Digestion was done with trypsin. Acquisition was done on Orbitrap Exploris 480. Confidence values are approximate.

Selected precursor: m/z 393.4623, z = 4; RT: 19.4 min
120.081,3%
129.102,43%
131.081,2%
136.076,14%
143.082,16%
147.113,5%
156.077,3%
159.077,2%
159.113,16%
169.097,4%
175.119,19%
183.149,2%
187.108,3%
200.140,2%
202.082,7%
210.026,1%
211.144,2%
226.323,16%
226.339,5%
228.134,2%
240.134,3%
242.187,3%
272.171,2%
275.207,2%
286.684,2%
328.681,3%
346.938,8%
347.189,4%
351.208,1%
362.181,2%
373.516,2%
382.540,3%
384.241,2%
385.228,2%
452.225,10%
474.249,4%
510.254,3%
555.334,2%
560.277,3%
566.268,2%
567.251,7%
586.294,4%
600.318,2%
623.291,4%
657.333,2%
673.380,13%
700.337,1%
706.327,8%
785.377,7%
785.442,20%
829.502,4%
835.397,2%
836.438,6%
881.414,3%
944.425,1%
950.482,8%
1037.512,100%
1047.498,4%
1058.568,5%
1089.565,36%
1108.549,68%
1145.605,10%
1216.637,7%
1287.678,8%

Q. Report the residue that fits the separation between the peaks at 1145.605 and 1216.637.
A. Here the gap is 71.032, a match for alanine (A) with its residue mass of 71.037.

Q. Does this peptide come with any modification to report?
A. No modification to report.

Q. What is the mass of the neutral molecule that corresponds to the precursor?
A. 1569.820 Da, i.e. (m/z − 1.00728) × 4.

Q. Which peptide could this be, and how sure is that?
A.
* SVPAASGGDKEAVARR (99%)

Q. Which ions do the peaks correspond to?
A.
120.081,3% [unassigned]
129.102,43% [unassigned]
131.081,2% [unassigned]
136.076,14% [unassigned]
143.082,16% [unassigned]
147.113,5% [unassigned]
156.077,3% [unassigned]
159.077,2% [unassigned]
159.113,16% [a2]
169.097,4% [b2-H2O]
175.119,19% [y1]
183.149,2% [unassigned]
187.108,3% [b2]
200.140,2% [unassigned]
202.082,7% [unassigned]
210.026,1% [unassigned]
211.144,2% [unassigned]
226.323,16% [unassigned]
226.339,5% [unassigned]
228.134,2% [unassigned]
240.134,3% [unassigned]
242.187,3% [unassigned]
272.171,2% [unassigned]
275.207,2% [unassigned]
286.684,2% [y5²⁺]
328.681,3% [unassigned]
346.938,8% [y14⁴⁺]
347.189,4% [y14⁴⁺ M+1]
351.208,1% [y6²⁺]
362.181,2% [unassigned]
373.516,2% [unassigned]
382.540,3% [y11³⁺]
384.241,2% [unassigned]
385.228,2% [y3-NH3]
452.225,10% [unassigned]
474.249,4% [unassigned]
510.254,3% [unassigned]
555.334,2% [y5-NH3]
560.277,3% [unassigned]
566.268,2% [unassigned]
567.251,7% [unassigned]
586.294,4% [unassigned]
600.318,2% [y12-NH3²⁺]
623.291,4% [unassigned]
657.333,2% [unassigned]
673.380,13% [unassigned]
700.337,1% [unassigned]
706.327,8% [unassigned]
785.377,7% [unassigned]
785.442,20% [unassigned]
829.502,4% [y7]
835.397,2% [unassigned]
836.438,6% [unassigned]
881.414,3% [unassigned]
944.425,1% [unassigned]
950.482,8% [unassigned]
1037.512,100% [unassigned]
1047.498,4% [unassigned]
1058.568,5% [y10]
1089.565,36% [unassigned]
1108.549,68% [unassigned]
1145.605,10% [y11]
1216.637,7% [y12]
1287.678,8% [y13]
Likely also present: AASNLRDNYR, charge 3, m/z 393.87; its peaks: b2 143.082, y3 452.225, y4 567.251, y6 836.438, y7 950.482, y8 1037.512, y9 1108.549